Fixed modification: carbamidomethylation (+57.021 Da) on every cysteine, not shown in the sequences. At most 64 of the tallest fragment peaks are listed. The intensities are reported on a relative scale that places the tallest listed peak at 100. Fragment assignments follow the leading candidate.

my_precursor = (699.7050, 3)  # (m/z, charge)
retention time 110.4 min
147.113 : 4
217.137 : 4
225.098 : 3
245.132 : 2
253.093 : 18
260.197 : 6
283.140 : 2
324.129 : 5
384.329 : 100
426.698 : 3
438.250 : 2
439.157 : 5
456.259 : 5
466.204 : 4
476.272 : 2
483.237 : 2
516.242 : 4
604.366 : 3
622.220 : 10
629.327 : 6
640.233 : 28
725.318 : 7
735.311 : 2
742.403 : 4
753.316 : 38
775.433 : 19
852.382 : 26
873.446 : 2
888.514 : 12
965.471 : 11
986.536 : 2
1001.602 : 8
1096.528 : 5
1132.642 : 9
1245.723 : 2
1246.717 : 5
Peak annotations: y(1) at 147.113; y(2) at 260.197; y(4) at 476.272; y(5) at 604.366; y(7) at 775.433; y(8) at 888.514; y(9) at 1001.602; y(10) at 1132.642; y(11) at 1245.723; b(2) at 253.093; b(3) at 324.129; b(4) at 439.157; b(6) at 640.233; b(7) at 753.316; b(8) at 852.382; b(8)²⁺ at 426.698; b(9) at 965.471; b(9)²⁺ at 483.237; b(6)-H2O at 622.220; b(7)-H2O at 735.311; a(2) at 225.098; a(7) at 725.318; int. IM-CO at 217.137; int. IM at 245.132
Best hit: DHADSNIVIMLIGNKTDLK [0.99]
Molecular formula: C90H153N25O30S; Intensity explained: 62%; Precursor neutral mass: 2096.093 Da; Residues the ladder does not order: D1-H2, S5-N6, G13-N14, T16-D17

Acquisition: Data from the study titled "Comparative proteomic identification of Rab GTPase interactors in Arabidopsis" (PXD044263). The material is from Arabidopsis thaliana. The study sought candidate interactors of post-Golgi Rab GTPases in Arabidopsis roots. GFP-tagged RAB-A5c, RAB-A2a and RAB-G3f were pulled down with anti-GFP beads from crosslinked microsomes, with untagged wild-type Col-0 plants as control, about three replicates per line. Interactor lists were ranked by comparing the proteomes. The sample: strain: Col-0; material: roots; treatment: naphthyl acetic acid; dose: 5 µM; time: 3 days after treatment (17 days growth); medium: 0.3x Murashige and Skoog, 1% sucrose, liquid; extract: anti-GFP co-immunoprecipitation of crosslinked microsomes. The digesting enzyme was trypsin. The spectra were recorded on Q Exactive.